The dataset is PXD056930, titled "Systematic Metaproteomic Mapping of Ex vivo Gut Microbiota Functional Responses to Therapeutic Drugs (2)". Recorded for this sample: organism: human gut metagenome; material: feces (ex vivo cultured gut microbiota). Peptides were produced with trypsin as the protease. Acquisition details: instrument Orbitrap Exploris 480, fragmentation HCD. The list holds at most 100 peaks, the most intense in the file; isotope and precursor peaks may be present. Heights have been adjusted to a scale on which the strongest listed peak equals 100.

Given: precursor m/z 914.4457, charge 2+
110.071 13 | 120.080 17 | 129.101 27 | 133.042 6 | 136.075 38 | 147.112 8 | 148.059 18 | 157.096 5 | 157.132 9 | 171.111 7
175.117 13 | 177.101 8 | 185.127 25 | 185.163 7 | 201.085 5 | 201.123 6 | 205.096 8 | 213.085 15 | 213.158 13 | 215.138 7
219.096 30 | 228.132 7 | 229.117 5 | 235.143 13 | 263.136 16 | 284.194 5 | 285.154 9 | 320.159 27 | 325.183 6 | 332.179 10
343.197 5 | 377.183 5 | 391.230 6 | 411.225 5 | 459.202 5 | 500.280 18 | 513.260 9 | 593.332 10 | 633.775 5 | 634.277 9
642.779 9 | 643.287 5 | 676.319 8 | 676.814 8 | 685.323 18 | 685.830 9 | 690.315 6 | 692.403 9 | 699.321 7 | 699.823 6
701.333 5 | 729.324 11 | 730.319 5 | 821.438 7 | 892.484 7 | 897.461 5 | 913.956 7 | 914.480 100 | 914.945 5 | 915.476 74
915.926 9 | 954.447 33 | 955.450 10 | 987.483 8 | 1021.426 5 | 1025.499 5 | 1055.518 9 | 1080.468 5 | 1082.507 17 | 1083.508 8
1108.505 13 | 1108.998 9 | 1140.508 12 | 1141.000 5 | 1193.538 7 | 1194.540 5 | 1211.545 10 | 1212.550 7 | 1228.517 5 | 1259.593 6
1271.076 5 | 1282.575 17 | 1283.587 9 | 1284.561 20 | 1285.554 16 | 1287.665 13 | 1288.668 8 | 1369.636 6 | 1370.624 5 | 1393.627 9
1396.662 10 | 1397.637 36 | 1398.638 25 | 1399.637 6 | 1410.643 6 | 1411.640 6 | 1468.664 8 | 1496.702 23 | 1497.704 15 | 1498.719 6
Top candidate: GFATTNHPGATGDGLVLAE
Confidence: confident, 99%
Modified residues: none | Elemental formula: C79H122N22O28 | Calculated mass: 1826.8799 Da | Precursor mass error: -1.7 ppm | Share of listed intensity explained: 32% | Cleavages seen: 9 of 18 | Termini: one end was not made by the enzyme | Residues the ladder does not order: G1-F2, A3-T4, T5-H7, P8-A10, T11-G14
Marked peaks: 110.071 -> imm. H | 120.080 -> imm. F | 148.059 -> y1 | 177.101 -> a2 | 201.085 -> y2-H2O | 205.096 -> b2 | 219.096 -> y2 | 284.194 -> int VLA | 320.159 -> int FAT | 332.179 -> y3 | 377.183 -> b4 | 633.775 -> b14-H2O²⁺ | 642.779 -> b14²⁺ | 690.315 -> b15-H2O²⁺ | 699.321 -> b15²⁺ | 699.823 -> b15²⁺ iso1 | 701.333 -> a7 | 729.324 -> b7 | 954.447 -> b10 | 955.450 -> b10 iso1 | 1284.561 -> b14 | 1285.554 -> b14 iso1 | 1369.636 -> a15 | 1397.637 -> b15 | 1398.638 -> b15 iso1 | 1399.637 -> b15 iso2 | 1496.702 -> b16 | 1497.704 -> b16 iso1 | 1498.719 -> b16 iso2